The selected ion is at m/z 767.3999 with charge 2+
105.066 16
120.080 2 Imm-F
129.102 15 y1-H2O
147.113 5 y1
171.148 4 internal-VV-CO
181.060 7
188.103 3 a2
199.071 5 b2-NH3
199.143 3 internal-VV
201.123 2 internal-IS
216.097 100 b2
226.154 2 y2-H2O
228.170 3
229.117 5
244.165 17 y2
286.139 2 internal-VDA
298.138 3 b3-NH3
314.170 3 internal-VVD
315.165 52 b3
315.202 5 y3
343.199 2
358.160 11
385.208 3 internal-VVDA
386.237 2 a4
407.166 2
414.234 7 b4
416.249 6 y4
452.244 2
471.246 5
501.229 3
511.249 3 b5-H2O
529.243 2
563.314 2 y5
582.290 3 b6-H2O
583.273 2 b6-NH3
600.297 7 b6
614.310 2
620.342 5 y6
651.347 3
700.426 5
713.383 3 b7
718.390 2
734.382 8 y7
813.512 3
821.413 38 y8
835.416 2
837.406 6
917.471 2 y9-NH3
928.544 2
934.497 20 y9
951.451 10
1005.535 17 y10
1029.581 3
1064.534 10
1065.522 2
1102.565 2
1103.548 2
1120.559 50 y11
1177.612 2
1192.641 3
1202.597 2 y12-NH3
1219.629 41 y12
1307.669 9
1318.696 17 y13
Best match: SQVVDAISNGFTAPK
Certainty: 99%
Alternatives: -
PTMs: none
Chemical formula: C67H108N18O23
Precursor mass error: +1.2 ppm
Cleavages seen: 13 of 14
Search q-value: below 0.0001
Precursor neutral mass: 1532.785 Da
Residues the ladder does not order: S1-Q2
Probable co-eluting peptide: LDEILNGEAQGFTK, charge 2, m/z 767.89; its peaks: b2 = 229.117; b3 = 358.160; b4 = 471.246; y6 = 651.347; y8 = 837.406; y9 = 951.451; y10 = 1064.534; y11 = 1177.612

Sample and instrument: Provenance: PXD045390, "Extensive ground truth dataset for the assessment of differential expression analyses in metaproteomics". Proteolysis was carried out with trypsin. MS instrument: Orbitrap Exploris 480 | fragmentation: HCD.